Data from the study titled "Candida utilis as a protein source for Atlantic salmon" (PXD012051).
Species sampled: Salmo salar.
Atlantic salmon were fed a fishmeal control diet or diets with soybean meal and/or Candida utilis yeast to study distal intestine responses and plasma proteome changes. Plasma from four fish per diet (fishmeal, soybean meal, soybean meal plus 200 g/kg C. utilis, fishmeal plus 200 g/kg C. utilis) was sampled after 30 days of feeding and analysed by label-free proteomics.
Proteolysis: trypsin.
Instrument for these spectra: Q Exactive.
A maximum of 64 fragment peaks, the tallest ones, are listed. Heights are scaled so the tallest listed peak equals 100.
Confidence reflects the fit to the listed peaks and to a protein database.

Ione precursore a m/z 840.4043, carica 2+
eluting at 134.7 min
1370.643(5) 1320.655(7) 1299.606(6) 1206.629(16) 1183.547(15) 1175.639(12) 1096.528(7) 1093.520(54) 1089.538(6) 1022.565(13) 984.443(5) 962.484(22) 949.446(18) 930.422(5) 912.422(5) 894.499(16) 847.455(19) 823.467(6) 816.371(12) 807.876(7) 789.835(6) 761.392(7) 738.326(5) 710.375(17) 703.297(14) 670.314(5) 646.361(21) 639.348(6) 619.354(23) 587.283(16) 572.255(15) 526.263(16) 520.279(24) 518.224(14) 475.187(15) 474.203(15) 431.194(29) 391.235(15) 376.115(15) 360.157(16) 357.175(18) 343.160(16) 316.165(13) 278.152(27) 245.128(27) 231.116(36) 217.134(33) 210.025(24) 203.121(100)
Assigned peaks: 203.121 a2, 231.116 b2, 278.152 y2, 343.160 int(VEN), 357.175 int(ENI), 360.157 b3, 376.115 int(MDE), 391.235 y3, 474.203 b4, 475.187 int(MDEV), 520.279 y4, 587.283 b5, 619.354 y5, 847.455 y7, 962.484 y8, 1093.520 y9, 1320.655 y11
Putative peptide: MVENIMDEVVEIMK (very high)
Chemical formula: C71H122N16O24S3
Monoisotopic mass: 1678.7980 Da
Mass error: -2.4 ppm
Cleavages seen: 10 of 13
Taxon: Salmo salar
Measured neutral mass: 1678.794 Da
Order not shown by the fragments: M1-V2, E8-V9, M13-K14